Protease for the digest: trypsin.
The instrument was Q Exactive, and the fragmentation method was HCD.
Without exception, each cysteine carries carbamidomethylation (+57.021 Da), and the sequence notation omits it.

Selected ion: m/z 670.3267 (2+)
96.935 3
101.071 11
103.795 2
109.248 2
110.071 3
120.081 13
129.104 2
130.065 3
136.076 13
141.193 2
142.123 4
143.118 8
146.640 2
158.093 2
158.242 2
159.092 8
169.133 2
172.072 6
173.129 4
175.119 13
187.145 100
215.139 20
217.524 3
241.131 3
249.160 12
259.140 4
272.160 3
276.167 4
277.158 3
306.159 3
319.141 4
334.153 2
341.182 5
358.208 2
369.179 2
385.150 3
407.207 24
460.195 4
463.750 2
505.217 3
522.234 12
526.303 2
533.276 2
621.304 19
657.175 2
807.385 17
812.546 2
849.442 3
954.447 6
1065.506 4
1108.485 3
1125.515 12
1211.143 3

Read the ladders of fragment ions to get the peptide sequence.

Precursor neutral mass is 1338.639 Da (m/z 670.3267, charge state 2+).

y series read C-terminus first; origin at water plus a proton (19.018):
y1 175.119: +156.101 = R
y2 276.167: +101.048 = T
y3 407.207: +131.040 = M
y4 522.234: +115.027 = D
y5 621.304: +99.070 = V
y6 807.385: +186.081 = W
y7 954.447: +147.062 = F
y9 1125.515: +171.068 = perhaps G + N (order unknown)
Going from the last y ion to the whole peptide (MH+): 214.13 = perhaps L/I + T (order unknown)

Stepping through the b ions from the N-terminus, beginning from a proton (1.007):
b2 215.139: +214.132 = perhaps L/I + T (order unknown)
b3 272.160: +57.021 = G
b5 533.276: +261.116 = perhaps F + N (order unknown)

Given the precursor mass, the b ion at 272.160 and the y ion at 954.447 break bonds that are 114.05 apart: N

Result: (214.132 Da)GNFWVDMTR, incomplete where a mass is shown.

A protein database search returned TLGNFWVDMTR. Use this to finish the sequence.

TL weighs 214.132, for the gap of 214.132.
Its calculated mass is 1338.639 Da, and the precursor gives 1338.639.

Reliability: 99%
Peak annotations: y1 at 175.12, y2 at 276.17, y3 at 407.21, y4 at 522.23, y5 at 621.30, y6 at 807.39, y7 at 954.45, y9 at 1125.52, b2 at 215.14, b3 at 272.16, b5 at 533.28, y1-NH3 at 158.09, y2-NH3 at 259.14, y9-NH3 at 1108.49, b4-NH3 at 369.18, a2 at 187.15, internal GN at 172.07, internal FW-CO at 306.16, internal GNF at 319.14, internal FW at 334.15, internal GNFW at 505.22, immonium F at 120.08, immonium W at 159.09